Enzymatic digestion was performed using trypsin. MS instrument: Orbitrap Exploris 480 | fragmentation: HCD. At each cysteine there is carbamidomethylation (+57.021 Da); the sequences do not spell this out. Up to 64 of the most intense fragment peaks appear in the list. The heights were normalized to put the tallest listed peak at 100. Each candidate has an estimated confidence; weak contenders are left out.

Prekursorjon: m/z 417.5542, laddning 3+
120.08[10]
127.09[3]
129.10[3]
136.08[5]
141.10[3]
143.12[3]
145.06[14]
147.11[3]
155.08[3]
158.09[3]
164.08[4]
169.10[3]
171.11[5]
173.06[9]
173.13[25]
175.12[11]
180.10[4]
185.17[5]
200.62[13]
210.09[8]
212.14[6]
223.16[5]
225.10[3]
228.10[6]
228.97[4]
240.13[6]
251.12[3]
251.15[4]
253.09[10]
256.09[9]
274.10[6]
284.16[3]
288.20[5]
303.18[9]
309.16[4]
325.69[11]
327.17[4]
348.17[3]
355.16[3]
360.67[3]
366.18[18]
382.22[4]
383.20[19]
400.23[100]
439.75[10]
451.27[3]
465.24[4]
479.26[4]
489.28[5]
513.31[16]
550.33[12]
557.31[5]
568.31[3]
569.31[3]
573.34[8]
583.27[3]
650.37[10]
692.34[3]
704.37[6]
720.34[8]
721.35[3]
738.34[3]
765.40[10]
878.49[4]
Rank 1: N(deam)GTVIDHIPAGR (high, 99%)
Elemental formula: C53H87N17O18
Precursor mass error: -0.6 ppm
Matched intensity: 65%
Bonds covered: 10 of 11
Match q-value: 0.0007
Residues whose order the peaks leave open: A10-G11
What each peak is: 175.12 y_1, 303.18 y_3, 400.23 y_4, 200.62 y_4++, 513.31 y_5, 650.37 y_6, 325.69 y_6++, 765.40 y_7, 383.20 y_7++, 878.49 y_8, 439.75 y_8++, 489.28 y_9++, 568.31 y_11++, 173.06 b_2, 274.10 b_3, 738.34 b_7, 158.09 y_1-NH3, 382.22 y_4-H2O, 256.09 b_3-H2O, 355.16 b_4-H2O, 583.27 b_6-H2O, 360.67 b_7-H2O++, 145.06 a_2, 141.10 PA-CO internal, 169.10 PA internal, 223.16 HI-CO internal, 225.10 DH-CO internal, 251.15 HI internal, 253.09 DH internal, 366.18 IDH internal, 465.24 VIDH internal, 479.26 IDHI internal